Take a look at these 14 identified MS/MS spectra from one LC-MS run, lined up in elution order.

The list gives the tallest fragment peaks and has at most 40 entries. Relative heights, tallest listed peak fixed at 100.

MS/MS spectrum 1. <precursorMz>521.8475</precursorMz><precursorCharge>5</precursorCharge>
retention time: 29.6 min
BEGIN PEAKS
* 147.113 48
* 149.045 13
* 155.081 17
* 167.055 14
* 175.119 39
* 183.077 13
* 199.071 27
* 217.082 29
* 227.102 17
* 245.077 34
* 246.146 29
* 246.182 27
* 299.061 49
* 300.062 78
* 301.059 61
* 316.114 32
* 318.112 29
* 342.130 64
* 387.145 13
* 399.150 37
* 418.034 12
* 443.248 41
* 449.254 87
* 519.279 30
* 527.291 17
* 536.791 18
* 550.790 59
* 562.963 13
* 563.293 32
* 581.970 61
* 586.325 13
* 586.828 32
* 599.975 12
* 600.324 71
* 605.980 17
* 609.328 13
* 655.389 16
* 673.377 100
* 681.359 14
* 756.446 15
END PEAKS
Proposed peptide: MADEAGSEAGPEDPRGAHATKGSHVK
ID confidence: 90%
Peaks accounted for: y1 (147.113), y2 (246.182), internal-ADE (316.114), b3 (318.112), internal-PED (342.130), internal-GPED (399.150), y13^3+ (449.254), internal-PRGAH (519.279), y5 (527.291), y16^3+ (562.963), y17^3+ (581.970), y6 (655.389), y13^2+ (673.377), y7 (756.446)

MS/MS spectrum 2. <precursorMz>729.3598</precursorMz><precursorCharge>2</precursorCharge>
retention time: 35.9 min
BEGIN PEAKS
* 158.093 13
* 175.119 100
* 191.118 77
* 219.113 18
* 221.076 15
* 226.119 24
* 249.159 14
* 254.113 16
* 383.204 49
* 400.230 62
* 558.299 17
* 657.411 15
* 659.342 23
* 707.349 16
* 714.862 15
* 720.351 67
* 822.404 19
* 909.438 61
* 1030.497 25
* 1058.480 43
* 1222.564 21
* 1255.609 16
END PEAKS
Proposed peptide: AFSSRSYTSAPGAR
ID confidence: 99%
Peaks accounted for: y1-NH3 (158.093), y1 (175.119), a2 (191.118), b2 (219.113), internal-APG (226.119), y4-NH3 (383.204), y4 (400.230), y6 (558.299), y7 (659.342), precursor-H2O^2+ (720.351), y8 (822.404), y9 (909.438), a10 (1030.497), b10 (1058.480), y12-NH3 (1222.564)

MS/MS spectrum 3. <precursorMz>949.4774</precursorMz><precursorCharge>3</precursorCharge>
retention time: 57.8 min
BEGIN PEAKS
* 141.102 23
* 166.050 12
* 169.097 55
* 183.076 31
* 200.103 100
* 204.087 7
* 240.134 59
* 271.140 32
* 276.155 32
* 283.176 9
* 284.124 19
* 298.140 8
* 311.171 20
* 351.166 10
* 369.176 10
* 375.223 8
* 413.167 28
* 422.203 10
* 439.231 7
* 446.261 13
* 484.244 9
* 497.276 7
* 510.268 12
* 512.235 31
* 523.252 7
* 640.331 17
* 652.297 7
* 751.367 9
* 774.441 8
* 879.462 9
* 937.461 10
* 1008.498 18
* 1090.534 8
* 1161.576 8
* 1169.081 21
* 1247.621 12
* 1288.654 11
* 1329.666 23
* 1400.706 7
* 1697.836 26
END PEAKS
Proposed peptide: AQAPAAPADEVKPAEAPAANSDQTVAVKE
ID confidence: 90%
Peaks accounted for: internal-AP-CO (141.102), internal-AP (169.097), b2-NH3 (183.076), b2 (200.103), internal-APA (240.134), b3 (271.140), y2 (276.155), internal-PAD (284.124), internal-PAE (298.140), internal-APAA (311.171), b4-NH3 (351.166), internal-PAEA (369.176), y3 (375.223), internal-PADE (413.167), b5-NH3 (422.203), b5 (439.231), y4 (446.261), b6 (510.268), internal-PADEV (512.235), internal-PAAPAD (523.252), internal-PADEVK (640.331), y7 (774.441), y10 (1090.534), y11 (1161.576), y23^2+ (1169.081), y26^2+ (1288.654), y13 (1329.666), y14 (1400.706), y17 (1697.836)

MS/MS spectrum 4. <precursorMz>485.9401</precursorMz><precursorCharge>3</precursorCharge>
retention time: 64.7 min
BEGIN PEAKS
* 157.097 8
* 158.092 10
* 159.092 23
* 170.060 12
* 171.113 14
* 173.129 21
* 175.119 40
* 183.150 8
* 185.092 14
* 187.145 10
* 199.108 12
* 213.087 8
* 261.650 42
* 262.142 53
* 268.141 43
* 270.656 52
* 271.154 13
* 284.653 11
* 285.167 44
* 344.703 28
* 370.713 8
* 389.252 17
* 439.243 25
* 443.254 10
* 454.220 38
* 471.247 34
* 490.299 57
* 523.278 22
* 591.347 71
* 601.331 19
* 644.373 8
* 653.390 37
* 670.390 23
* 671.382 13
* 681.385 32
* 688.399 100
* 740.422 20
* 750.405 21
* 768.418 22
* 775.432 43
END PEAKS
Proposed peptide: QRWPLSPTTTLR
ID confidence: 99%
Peaks accounted for: internal-SP-CO (157.097), y1-NH3 (158.092), Imm-W (159.092), internal-PT-CO (171.113), y1 (175.119), internal-SP (185.092), internal-PT (199.108), b2-NH3 (268.141), b4^2+ (284.653), b2 (285.167), y6^2+ (344.703), y3 (389.252), a3 (443.254), b3-NH3 (454.220), b3 (471.247), y4 (490.299), y5 (591.347), a5 (653.390), y6-H2O (670.390), b5 (681.385), y6 (688.399), a6 (740.422), b6-H2O (750.405), b6 (768.418), y7 (775.432)

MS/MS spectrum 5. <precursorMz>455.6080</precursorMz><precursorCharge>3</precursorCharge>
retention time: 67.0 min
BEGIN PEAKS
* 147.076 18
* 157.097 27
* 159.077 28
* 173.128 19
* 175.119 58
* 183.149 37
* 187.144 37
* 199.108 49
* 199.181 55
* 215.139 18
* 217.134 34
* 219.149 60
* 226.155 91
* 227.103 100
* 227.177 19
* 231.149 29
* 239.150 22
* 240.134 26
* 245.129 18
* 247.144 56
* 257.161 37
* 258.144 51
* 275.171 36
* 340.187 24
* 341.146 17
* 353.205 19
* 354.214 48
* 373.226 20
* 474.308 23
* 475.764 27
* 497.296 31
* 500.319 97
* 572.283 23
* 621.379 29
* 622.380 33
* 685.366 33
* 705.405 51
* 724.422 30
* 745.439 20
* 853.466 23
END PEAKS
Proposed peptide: KVFVFPFPKQK
ID confidence: 90%
Peaks accounted for: y2-H2O (257.161), y2-NH3 (258.144), y2 (275.171), b4 (474.308), y4 (500.319), b5 (621.379)

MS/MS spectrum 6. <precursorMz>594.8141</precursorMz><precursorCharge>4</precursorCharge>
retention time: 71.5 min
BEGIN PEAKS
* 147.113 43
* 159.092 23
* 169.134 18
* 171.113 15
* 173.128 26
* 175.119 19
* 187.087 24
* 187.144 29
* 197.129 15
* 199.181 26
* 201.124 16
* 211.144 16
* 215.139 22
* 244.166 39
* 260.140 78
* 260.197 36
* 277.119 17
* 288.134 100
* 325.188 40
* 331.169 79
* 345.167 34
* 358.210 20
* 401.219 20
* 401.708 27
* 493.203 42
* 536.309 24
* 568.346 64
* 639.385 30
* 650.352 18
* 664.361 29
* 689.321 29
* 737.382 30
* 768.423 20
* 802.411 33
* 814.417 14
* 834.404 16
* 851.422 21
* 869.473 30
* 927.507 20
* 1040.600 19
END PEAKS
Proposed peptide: TWILKKHFEGSPTNSNFELK
ID confidence: 90%
Peaks accounted for: y1 (147.113), Imm-W (159.092), a2 (260.140), y2 (260.197), b2 (288.134), b3 (401.219), y4 (536.309), y5 (650.352), b11^2+ (664.361), y6 (737.382), y7-NH3 (834.404), y7 (851.422)

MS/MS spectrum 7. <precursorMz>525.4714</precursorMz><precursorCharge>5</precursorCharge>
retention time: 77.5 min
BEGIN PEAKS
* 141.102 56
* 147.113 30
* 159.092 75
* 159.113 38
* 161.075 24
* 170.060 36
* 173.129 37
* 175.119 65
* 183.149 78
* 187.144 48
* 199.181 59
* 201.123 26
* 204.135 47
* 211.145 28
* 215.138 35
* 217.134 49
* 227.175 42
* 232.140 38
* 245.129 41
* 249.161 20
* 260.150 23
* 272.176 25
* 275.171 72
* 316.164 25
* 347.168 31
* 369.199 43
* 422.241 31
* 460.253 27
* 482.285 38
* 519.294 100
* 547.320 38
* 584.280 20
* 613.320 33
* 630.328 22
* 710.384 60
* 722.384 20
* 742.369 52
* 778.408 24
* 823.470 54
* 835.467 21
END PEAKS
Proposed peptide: IWDTTQREHLLKYEYQPFAGK
ID confidence: 90%
Peaks accounted for: y1 (147.113), Imm-W (159.092), y2 (204.135), y5^2+ (260.150), a2 (272.176), y3 (275.171), internal-PFA (316.164), y4 (422.241), y5 (519.294), b9^2+ (584.280), y6-NH3 (630.328)

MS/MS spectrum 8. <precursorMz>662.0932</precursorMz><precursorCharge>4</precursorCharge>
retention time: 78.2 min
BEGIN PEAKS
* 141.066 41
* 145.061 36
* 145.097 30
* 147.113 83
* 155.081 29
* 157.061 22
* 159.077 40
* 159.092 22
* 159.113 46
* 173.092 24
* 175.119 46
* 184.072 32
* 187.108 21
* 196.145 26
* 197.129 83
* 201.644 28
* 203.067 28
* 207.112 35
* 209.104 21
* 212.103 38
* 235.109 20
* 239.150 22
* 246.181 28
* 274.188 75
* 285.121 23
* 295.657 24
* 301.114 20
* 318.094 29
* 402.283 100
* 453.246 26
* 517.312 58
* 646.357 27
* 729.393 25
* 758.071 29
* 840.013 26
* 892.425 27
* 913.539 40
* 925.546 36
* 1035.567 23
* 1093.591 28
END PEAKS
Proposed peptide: GSGTASDDEFENLRIKGPNAVQLVK
ID confidence: 90%
Peaks accounted for: b2 (145.061), y1 (147.113), b3-H2O (184.072), y2 (246.181), b4-H2O (285.121), internal-SDD (318.094), y20^3+ (758.071), y15^2+ (840.013), y16^2+ (913.539), y9 (925.546), y18^2+ (1035.567)

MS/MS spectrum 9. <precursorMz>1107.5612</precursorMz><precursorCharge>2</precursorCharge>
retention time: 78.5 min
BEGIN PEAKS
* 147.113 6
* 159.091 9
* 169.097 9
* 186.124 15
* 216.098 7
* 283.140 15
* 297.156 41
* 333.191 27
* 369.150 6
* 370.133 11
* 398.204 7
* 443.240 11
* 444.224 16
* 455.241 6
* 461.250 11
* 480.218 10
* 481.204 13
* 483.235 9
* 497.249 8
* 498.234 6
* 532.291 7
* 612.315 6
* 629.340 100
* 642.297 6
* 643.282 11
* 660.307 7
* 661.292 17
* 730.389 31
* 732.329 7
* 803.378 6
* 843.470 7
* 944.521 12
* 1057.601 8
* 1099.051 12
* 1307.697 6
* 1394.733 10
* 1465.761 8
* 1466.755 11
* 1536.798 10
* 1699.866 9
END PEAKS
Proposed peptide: QSNGKYAASSYLTLTPAQWK
ID confidence: 99%
Peaks accounted for: y1 (147.113), Imm-W (159.091), internal-PA (169.097), internal-GK (186.124), b2 (216.098), internal-PAQ (297.156), y2 (333.191), b4-H2O (369.150), b4-NH3 (370.133), internal-TPAQ (398.204), y3-H2O (443.240), y3-NH3 (444.224), y3 (461.250), internal-PAQW (483.235), b5-H2O (497.249), b5-NH3 (498.234), y4 (532.291), y5-NH3 (612.315), y5 (629.340), b6-H2O (660.307), b6-NH3 (661.292), y6 (730.389), b7-NH3 (732.329), y7 (843.470), y8 (944.521), y9 (1057.601), precursor-NH3^2+ (1099.051), y11 (1307.697), y12 (1394.733), y13 (1465.761), y13 13C (1466.755), y14 (1536.798), y15 (1699.866)

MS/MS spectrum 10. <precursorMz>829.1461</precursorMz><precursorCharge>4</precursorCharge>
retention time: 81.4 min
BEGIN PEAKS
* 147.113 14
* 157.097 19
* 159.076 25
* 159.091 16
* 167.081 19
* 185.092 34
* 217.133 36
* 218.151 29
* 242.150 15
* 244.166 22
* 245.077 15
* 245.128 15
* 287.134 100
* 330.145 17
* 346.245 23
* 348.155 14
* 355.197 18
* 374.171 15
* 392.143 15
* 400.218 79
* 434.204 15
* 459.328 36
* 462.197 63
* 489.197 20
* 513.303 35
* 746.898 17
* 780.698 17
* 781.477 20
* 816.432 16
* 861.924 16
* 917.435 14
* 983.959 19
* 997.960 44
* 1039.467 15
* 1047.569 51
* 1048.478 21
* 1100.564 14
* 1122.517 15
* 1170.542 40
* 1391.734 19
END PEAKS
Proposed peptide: SAQLLPSYNPFEDEDDTGSTVSEKEDIKAK
ID confidence: 99%
Peaks accounted for: y1 (147.113), internal-PS-CO (157.097), b2 (159.076), internal-PS-H2O (167.081), internal-PS (185.092), internal-PF-CO (217.133), y2 (218.151), internal-QL (242.150), internal-ED (245.077), internal-PF (245.128), b3 (287.134), internal-PSY-H2O (330.145), y3 (346.245), internal-PSY (348.155), internal-PFE (374.171), internal-FED (392.143), b4 (400.218), y4 (459.328), internal-PSYN (462.197), internal-PFED (489.197), b5 (513.303), y14^2+ (746.898), y21^3+ (780.698), y16^2+ (861.924), y17-H2O^2+ (917.435), y18^2+ (983.959), y19-H2O^2+ (1039.467), y9 (1047.569), y19^2+ (1048.478), y21^2+ (1170.542), y13 (1391.734)

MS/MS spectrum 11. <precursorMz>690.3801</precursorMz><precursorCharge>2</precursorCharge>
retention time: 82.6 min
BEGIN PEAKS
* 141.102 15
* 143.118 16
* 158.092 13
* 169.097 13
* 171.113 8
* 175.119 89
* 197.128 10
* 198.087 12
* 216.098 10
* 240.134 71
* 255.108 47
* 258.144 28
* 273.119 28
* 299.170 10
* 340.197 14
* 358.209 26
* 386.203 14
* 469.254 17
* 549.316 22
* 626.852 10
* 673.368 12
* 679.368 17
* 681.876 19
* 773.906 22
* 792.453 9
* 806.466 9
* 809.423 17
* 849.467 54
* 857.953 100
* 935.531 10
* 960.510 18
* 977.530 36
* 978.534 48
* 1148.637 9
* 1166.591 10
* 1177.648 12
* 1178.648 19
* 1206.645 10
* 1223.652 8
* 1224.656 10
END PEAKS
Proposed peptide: GASGIQGLARFFR
ID confidence: 90%
Peaks accounted for: y1-NH3 (158.092), y1 (175.119), b3-H2O (198.087), b3 (216.098), internal-SGI-H2O (240.134), b4-H2O (255.108), internal-SGI (258.144), b4 (273.119), internal-GIQ (299.170), a5 (358.209), b5 (386.203), y3 (469.254), y5-NH3 (679.368), y6-NH3 (792.453), y7-NH3 (849.467), y8-NH3 (977.530)

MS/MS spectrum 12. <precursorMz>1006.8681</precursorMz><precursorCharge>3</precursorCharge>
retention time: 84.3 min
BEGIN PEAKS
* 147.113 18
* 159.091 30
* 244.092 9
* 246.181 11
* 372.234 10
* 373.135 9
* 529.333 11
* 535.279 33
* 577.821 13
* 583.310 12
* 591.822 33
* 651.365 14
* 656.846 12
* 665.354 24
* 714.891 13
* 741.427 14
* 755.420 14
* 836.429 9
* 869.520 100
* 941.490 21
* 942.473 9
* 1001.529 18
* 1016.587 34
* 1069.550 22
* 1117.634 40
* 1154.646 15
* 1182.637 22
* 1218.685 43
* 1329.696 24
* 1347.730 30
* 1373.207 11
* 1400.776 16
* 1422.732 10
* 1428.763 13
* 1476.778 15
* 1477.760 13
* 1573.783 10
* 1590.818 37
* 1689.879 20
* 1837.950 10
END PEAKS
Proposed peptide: KSRPSQAWQLFVNEETTFPSRPSVVK
ID confidence: 99%
Peaks accounted for: y1 (147.113), Imm-W (159.091), internal-NE (244.092), y2 (246.181), b3 (372.234), internal-NEE (373.135), y5 (529.333), b9^2+ (535.279), b10-NH3^2+ (583.310), b10^2+ (591.822), b11-NH3^2+ (656.846), b11^2+ (665.354), b12^2+ (714.891), b7 (755.420), b14^2+ (836.429), y8 (869.520), b8 (941.490), b16-H2O^2+ (942.473), y9 (1016.587), b9 (1069.550), y10 (1117.634), a10 (1154.646), b10 (1182.637), y11 (1218.685), b11 (1329.696), y12 (1347.730), a12 (1400.776), b12 (1428.763), y13 (1476.778), y14-NH3 (1573.783), y14 (1590.818), y15 (1689.879)

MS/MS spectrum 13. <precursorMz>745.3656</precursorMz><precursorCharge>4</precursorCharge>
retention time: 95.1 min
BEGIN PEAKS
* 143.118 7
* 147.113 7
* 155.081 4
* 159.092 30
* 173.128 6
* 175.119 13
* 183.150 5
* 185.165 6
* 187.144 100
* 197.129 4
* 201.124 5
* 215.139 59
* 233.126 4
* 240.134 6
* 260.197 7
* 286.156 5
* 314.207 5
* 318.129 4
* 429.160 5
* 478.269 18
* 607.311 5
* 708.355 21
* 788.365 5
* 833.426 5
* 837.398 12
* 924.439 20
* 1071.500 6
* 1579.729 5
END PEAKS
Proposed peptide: TLVWSEKEQVEKSAYEFSETESMLK
ID confidence: 90%
Peaks accounted for: y1 (147.113), Imm-W (159.092), a2 (187.144), b2-H2O (197.129), b2 (215.139), y2 (260.197), internal-VW (286.156), b3 (314.207), internal-SET (318.129), y4 (478.269), y5 (607.311), y6 (708.355), y7 (837.398), y8 (924.439), y9 (1071.500)

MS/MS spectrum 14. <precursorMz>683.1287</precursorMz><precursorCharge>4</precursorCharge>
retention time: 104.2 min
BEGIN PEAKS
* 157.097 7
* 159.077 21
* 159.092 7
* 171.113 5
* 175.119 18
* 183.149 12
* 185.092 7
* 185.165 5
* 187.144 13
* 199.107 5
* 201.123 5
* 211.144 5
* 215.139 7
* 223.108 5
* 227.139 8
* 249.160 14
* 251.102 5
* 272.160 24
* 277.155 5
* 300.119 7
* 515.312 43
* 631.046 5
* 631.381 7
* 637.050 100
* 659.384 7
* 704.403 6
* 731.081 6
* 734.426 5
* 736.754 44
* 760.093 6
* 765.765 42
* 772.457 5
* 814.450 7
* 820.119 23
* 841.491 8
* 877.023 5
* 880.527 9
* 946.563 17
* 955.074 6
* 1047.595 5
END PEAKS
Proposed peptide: SALYSPSDPLTLLRADTLRGAVLGSR
ID confidence: 90%
Peaks accounted for: internal-SP-CO (157.097), b2 (159.077), internal-AV (171.113), y1 (175.119), internal-PL-CO (183.149), internal-SP (185.092), internal-LT-CO (187.144), internal-PL (211.144), internal-LT (215.139), internal-YS-CO (223.108), internal-LY-CO (249.160), internal-YS (251.102), b3 (272.160), internal-LY (277.155), internal-PSD (300.119), y10^2+ (515.312), y18^3+ (637.050), y7 (659.384), y20^3+ (704.403), y14-NH3^2+ (734.426), y21^3+ (736.754), y22^3+ (765.765), y23^3+ (820.119), y16-NH3^2+ (841.491), y18-NH3^2+ (946.563), y18^2+ (955.074), y20-NH3^2+ (1047.595)

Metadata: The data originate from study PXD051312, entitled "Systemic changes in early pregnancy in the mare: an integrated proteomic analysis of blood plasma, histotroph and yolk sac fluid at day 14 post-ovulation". The sample originates from Equus caballus. The enzyme used for digestion was trypsin. For these spectra the fragmentation method was HCD.